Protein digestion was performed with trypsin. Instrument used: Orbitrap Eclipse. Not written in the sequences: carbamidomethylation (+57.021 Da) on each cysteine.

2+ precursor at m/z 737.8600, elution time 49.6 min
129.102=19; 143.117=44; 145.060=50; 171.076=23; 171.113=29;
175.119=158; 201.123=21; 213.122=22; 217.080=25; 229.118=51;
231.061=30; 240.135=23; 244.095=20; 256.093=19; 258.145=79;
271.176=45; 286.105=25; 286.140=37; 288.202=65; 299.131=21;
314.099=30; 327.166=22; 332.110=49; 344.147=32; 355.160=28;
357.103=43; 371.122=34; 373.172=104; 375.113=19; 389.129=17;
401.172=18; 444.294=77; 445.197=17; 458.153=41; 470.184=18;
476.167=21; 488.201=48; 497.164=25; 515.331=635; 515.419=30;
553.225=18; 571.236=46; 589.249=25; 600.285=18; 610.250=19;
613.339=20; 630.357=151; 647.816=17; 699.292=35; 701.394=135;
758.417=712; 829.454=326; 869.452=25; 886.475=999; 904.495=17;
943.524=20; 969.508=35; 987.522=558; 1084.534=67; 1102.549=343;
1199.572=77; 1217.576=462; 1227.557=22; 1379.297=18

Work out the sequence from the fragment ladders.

A neutral mass of 1473.705 Da follows from the precursor at m/z 737.8600 with charge 2+.

y series, C-terminal residue first, counted from water plus a proton (19.018):
y1 175.119: +156.101 = R
y2 288.202: +113.083 = L/I
y? 444.294: +156.092 = perhaps R, or G + V (order unknown)
y? 515.331: +71.037 = A
y? 630.357: +115.026 = D
y? 701.394: +71.037 = A
y? 758.417: +57.023 = G
y? 829.454: +71.037 = A
y? 886.475: +57.021 = G
y? 987.522: +101.047 = T
y? 1102.549: +115.027 = D
y? 1217.576: +115.027 = D
MH+ exceeds the last y ion by 257.14, corresponding to perhaps E + K, or R + T (order unknown)

In the b series, reading runs from the N-terminus and begins at a proton (1.007):
b2 145.060: +144.053 = perhaps G + S (order unknown)
b3 258.145: +113.085 = L/I
b4 373.172: +115.027 = D
b5 488.201: +115.029 = D
b6 589.249: +101.048 = T

These singly charged ions give only part of the sequence: {144.053}LDDTGAGADA{156.092}LR. Any L could be I.

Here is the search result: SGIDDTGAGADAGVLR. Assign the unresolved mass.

SG accounts for the 144.053 gap (calc. 144.053).
GV accounts for the 156.092 gap (calc. 156.090).
Peptide mass: 1473.706 Da (calculated).

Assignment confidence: confident
Labelled peaks: 143.117 -> int GI-CO, 145.060 -> b2+, 171.113 -> int GI, 175.119 -> y1+, 201.123 -> int ID-CO, 217.080 -> int DT, 229.118 -> int ID, 231.061 -> int DD, 240.135 -> b3-H2O+, 244.095 -> int GAD, 258.145 -> b3+, 271.176 -> y2-NH3+, 286.140 -> int GID, 288.202 -> y2+, 314.099 -> int DDT-H2O, 332.110 -> int DDT, 344.147 -> int IDD, 355.160 -> b4-H2O+, 373.172 -> b4+, 389.129 -> int DDTG, 444.294 -> y4+, 470.184 -> b5-H2O+, 488.201 -> b5+, 515.331 -> y5+, 571.236 -> b6-H2O+, 589.249 -> b6+, 600.285 -> y13-H2O++, 630.357 -> y6+, 699.292 -> b8-H2O+, 701.394 -> y7+, 758.417 -> y8+, 829.454 -> y9+, 869.452 -> y10-NH3+, 886.475 -> y10+, 969.508 -> y11-H2O+, 987.522 -> y11+, 1084.534 -> y12-H2O+, 1102.549 -> y12+, 1199.572 -> y13-H2O+, 1217.576 -> y13+